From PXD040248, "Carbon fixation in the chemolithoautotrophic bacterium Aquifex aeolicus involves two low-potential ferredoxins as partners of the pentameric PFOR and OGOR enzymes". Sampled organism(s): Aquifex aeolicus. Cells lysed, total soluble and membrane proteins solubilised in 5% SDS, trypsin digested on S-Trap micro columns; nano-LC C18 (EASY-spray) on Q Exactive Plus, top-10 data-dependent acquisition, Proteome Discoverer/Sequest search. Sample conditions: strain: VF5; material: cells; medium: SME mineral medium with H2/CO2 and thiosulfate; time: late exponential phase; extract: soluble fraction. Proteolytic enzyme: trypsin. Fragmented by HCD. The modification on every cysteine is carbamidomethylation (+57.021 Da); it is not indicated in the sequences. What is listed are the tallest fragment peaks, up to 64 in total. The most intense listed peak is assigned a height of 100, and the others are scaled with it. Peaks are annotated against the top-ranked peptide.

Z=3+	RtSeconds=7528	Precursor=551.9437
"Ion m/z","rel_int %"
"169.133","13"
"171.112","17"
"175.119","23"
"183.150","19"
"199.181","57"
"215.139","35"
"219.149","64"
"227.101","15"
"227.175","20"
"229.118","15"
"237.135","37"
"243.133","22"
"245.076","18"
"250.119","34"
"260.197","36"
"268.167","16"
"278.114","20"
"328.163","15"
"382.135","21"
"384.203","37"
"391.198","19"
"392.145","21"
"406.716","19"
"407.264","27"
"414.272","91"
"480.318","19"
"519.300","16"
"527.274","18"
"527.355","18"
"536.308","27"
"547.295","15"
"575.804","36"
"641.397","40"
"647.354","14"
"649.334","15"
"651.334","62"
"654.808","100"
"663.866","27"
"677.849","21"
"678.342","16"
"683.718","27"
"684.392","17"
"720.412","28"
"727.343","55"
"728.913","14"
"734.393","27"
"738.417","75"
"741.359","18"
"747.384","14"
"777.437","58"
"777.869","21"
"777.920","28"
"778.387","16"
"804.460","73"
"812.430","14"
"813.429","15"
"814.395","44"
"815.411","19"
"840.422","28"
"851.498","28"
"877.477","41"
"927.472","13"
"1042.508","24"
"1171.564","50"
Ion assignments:
y2 260.197
y3 407.264
y4 536.308
y5 651.334
y6 814.395
y7 927.472
y8 1042.508
y10++ 654.808
y12++ 777.869
b6 727.343
b7 840.422
a2 219.149
a7 812.430
internal-HED 382.135
internal-FVH 384.203
internal-DEF 392.145
a7 isotope 813.429
Sequences that fit: {"VFVHEDLYDEFIK": "99%"}
Modified residues: none
Chemical formula: C79H112N16O23
Error: +0.4 ppm
Share of listed intensity explained: 32%
Cleavages seen: 9 of 12
Taxon: Aquifex aeolicus
Stretches of unproven order: F2-V3, H4-E5, I12-K13